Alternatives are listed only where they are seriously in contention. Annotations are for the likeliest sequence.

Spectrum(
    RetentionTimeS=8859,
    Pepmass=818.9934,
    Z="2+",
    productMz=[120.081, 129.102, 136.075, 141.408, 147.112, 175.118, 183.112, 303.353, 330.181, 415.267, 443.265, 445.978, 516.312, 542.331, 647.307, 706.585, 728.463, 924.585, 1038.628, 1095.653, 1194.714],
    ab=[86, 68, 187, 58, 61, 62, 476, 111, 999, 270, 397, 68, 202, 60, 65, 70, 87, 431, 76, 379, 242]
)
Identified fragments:
147.11  y1
516.31  y5
728.46  y7
924.59  y9
1038.63  y10
1095.65  y11
1194.71  y12
183.11  b2
330.18  b3
443.27  b4
542.33  b5
129.10  y1-H2O
415.27  a4
120.08  F immonium
Suggested sequence: [+26.0157]-VGFIVGNPVLVGALQK - 0.85 / something else - 0.15
Modified residues: an acetaldehyde adduct on the N-terminus
Mass error: +0.6 ppm
Matched intensity: 86%
From protein: Aspartate amino transferase (NAMH_0469, B9L8C9)
Location: 254-269
Order taken from the database: V1-G2, P8-V9, L10-V11, G12-Q15

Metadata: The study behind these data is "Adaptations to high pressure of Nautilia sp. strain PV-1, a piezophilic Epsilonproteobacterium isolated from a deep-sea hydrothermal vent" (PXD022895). This one is from Nautilia sp. PV-1. enzyme=trypsin. These spectra were measured on Q Exactive HF.